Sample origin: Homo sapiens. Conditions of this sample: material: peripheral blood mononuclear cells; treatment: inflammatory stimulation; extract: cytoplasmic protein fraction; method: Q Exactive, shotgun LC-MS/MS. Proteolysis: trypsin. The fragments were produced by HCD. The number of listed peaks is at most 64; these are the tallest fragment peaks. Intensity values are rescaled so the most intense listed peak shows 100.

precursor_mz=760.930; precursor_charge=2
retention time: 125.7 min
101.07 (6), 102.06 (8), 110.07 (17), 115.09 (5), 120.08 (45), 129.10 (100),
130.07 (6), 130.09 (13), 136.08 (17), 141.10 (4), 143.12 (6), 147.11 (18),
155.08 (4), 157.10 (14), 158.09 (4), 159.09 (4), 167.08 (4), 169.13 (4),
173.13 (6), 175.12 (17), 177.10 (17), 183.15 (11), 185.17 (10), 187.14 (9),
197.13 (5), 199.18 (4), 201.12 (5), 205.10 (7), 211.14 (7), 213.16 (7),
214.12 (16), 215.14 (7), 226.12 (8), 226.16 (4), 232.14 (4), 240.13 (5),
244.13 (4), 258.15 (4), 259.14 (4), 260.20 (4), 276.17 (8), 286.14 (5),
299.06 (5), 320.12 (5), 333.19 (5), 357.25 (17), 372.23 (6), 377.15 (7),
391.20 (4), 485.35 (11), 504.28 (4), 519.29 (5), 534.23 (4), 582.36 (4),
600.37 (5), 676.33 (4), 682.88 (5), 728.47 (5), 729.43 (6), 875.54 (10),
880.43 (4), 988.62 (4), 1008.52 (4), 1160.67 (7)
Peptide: GVGFGDIFKDKPIK
Estimated confidence: high, 99%
Modifications: none | Elemental formula: C72H113N17O19 | Backbone bonds with an ion: 11 of 13 | Protein's organism: Homo sapiens | Measured neutral mass: 1519.845 Da
Identified fragments: 120.08: immonium F, 129.10: a2, 130.09: y1-NH3, 147.11: y1, 157.10: b2, 177.10: int GF-CO, 183.15: int PI-CO, 205.10: int GF, 211.14: int PI, 214.12: b3, 226.16: int KP, 244.13: int KD, 260.20: y2, 276.17: int FK, 286.14: int GDI, 320.12: int FGD, 357.25: y3, 372.23: int KDK, 377.15: int GFGD, 391.20: int FKD, 485.35: y4, 504.28: int DIFK, 519.29: int FKDK, 582.36: y5-H2O, 600.37: y5, 682.88: y12^2, 728.47: y6, 875.54: y7, 988.62: y8, 1160.67: y10